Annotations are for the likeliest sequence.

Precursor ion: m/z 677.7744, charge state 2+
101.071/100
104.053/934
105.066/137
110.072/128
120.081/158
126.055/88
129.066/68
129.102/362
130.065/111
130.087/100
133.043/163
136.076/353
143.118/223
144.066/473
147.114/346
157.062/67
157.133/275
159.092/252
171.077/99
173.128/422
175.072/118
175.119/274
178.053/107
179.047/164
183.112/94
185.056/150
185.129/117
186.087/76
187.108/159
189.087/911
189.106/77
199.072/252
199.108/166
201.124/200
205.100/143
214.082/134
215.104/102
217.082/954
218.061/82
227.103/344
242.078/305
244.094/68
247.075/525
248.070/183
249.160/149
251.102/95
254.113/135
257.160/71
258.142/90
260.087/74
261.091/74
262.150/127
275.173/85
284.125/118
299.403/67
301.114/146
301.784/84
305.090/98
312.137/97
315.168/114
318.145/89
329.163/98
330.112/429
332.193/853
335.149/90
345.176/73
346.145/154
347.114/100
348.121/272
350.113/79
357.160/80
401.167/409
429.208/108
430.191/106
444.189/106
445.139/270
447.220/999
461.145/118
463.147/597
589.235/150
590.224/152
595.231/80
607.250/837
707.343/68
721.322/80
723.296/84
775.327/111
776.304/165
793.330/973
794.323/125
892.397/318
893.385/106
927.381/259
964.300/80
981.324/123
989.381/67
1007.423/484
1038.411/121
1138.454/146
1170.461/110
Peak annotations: 147.114 y1, 275.173 y2, 332.193 y3, 447.220 y4, 607.250 y5, 793.330 y6, 892.397 y7, 1007.423 y8, 1138.454 y9, 217.082 b2, 348.121 b3, 463.147 b4, 129.102 y1-H2O, 130.087 y1-NH3, 257.160 y2-H2O, 258.142 y2-NH3, 315.168 y3-NH3, 429.208 y4-H2O, 430.191 y4-NH3, 590.224 y5-NH3, 776.304 y6-NH3, 199.072 b2-H2O, 330.112 b3-H2O, 445.139 b4-H2O, 189.087 a2, 186.087 internal GQ, 187.108 internal DV-CO, 215.104 internal DV, 247.075 internal MD, 301.114 internal N(deam)GQ, 346.145 internal MDV, 461.145 internal C(cam)N(deam)GQ, 101.071 Q immonium, 104.053 M immonium, 133.043 C(cam) immonium, 159.092 W immonium
Peptide candidates: {"DTMDVWC(cam)N(deam)GQK": "confident"}
PTMs: carbamidomethylation on C7 and deamidation on N8; Molecular formula: C55H83N15O21S2; Mass error: +1.0 ppm; Backbone bonds with an ion: 9 of 10; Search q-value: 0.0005; Protein: Fas apoptotic inhibitory molecule 1 (Faim, Q9WUD8); Position in protein: 116-126; Protein's organism: Mus musculus

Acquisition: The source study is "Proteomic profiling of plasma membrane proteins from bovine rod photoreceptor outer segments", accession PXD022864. Organisms in this study: Bos taurus and Mus musculus. Cleaved with trypsin. Spectra from Q Exactive HF, fragmentation method HCD.